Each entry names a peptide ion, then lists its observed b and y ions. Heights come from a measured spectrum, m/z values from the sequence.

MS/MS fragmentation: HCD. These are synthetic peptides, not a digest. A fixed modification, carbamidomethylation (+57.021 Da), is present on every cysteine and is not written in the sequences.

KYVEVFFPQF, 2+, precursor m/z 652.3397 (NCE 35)
166.086; 330 = y1+
292.166; 40 = b2+
294.145; 180 = y2+
383.710; 20 = b6++
391.198; 999 = y3+
457.245; 30 = b7++
520.277; 100 = b4+
538.266; 110 = y4+
619.345; 220 = b5+
766.413; 370 = b6+
913.482; 539 = b7+
1010.535; 20 = b8+
1138.593; 30 = b9+

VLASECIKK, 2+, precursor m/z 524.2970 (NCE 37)
147.113; 100 = y1+
213.160; 559 = b2+
275.208; 300 = y2+
284.197; 50 = b3+
382.702; 70 = y6++
388.292; 110 = y3+
418.221; 90 = y7++
474.763; 70 = y8++
548.323; 160 = y4+
677.365; 90 = y5+
764.397; 380 = y6+
835.434; 999 = y7+
948.518; 180 = y8+

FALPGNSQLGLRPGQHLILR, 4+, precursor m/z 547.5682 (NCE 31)
175.119; 50 = y1+
219.113; 490 = b2+
326.219; 10 = y5++
332.197; 60 = b3+
401.287; 40 = y3+
467.285; 10 = y8++
486.271; 10 = b5+
514.371; 30 = y4+
529.986; 20 = y14+++
545.336; 30 = y9++
587.008; 40 = y16+++
619.359; 999 = y17+++
630.388; 240 = y11++
657.053; 50 = y18+++
686.930; 170 = y12++
750.960; 80 = y13++
794.476; 120 = y14++
851.497; 110 = y15++
880.008; 250 = y16++
928.534; 30 = y17++
933.563; 20 = y8+

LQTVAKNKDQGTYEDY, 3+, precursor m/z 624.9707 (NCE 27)
182.081; 999 = y1+
242.150; 589 = b2+
297.108; 529 = y2+
343.198; 140 = b3+
426.151; 20 = y3+
442.266; 30 = b4+
513.303; 20 = b5+
589.214; 10 = y4+
642.849; 20 = b12++
680.804; 10 = y11++
716.323; 40 = y12++
724.381; 40 = b13++
765.857; 40 = y13++
788.902; 90 = b14++
816.381; 270 = y14++
846.415; 490 = b15++
880.410; 30 = y15++
998.563; 10 = b9+
1232.507; 10 = y10+

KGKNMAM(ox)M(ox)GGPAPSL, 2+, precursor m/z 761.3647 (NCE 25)
219.134; 40 = y2+
314.219; 30 = b3+
316.187; 999 = y3+
387.224; 20 = y4+
484.277; 60 = y5+
519.730; 20 = b10++
541.298; 30 = y6+
559.302; 50 = b5+
568.256; 20 = b11++
598.320; 30 = y7+
603.775; 380 = b12++
630.339; 40 = b6+
652.301; 80 = b13++
695.817; 290 = b14++
745.355; 20 = y8+
777.375; 30 = b7+
892.390; 30 = y9+
924.410; 30 = b8+
981.431; 30 = b9+
1038.453; 60 = b10+
1206.543; 420 = b12+